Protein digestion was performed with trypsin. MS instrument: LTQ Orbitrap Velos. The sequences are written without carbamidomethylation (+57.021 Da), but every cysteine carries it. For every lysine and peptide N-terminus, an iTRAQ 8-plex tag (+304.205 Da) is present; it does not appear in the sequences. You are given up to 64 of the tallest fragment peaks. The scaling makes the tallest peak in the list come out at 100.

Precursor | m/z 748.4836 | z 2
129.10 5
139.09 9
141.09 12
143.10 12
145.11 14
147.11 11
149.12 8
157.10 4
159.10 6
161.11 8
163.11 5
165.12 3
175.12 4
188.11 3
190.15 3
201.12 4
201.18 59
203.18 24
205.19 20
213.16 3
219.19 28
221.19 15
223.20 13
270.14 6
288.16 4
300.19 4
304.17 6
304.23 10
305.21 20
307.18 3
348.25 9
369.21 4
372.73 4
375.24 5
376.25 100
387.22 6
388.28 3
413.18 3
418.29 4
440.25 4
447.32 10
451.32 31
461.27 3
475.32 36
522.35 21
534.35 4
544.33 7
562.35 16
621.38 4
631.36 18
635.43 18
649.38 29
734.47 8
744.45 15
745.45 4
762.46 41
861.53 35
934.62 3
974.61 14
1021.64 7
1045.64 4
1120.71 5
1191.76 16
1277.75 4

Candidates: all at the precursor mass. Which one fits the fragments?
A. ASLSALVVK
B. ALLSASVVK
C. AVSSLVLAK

Best fit: C
Counting the matched b and y ions gives 4 for A, 4 for B and 14 for C.

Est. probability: 99%
Peak assignments: 201.12 (internal-SL), 213.16 (internal-LV), 270.14 (internal-SSL-H2O), 288.16 (internal-SSL), 300.19 (internal-SLV), 305.21 (cleaved tag), 348.25 (a1), 376.25 (b1), 387.22 (internal-VSSL), 447.32 (a2), 451.32 (y1), 475.32 (b2), 522.35 (y2), 534.35 (a3), 544.33 (b3-H2O), 562.35 (b3), 621.38 (a4), 631.36 (b4-H2O), 635.43 (y3), 649.38 (b4), 744.45 (b5-H2O), 762.46 (b5), 861.53 (b6), 934.62 (y6), 974.61 (b7), 1021.64 (y7), 1045.64 (b8), 1120.71 (y8)